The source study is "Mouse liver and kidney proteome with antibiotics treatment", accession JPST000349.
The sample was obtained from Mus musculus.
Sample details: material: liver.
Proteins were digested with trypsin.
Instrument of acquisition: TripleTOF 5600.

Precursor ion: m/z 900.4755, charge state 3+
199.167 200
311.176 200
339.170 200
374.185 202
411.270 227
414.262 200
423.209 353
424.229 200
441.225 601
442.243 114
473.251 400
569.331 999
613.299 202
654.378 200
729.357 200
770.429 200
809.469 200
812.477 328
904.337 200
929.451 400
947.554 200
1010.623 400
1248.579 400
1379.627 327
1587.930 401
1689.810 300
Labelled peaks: 569.331 = y5 | 812.477 = b9 | 1010.623 = b11 | 1248.579 = y11 | 1379.627 = y12 | 1689.810 = y15
ID: SAVSGAILLVVPNVMGMMC[+57.0215]LSPPLDK - 0.60
Precursor neutral mass: 2698.405 Da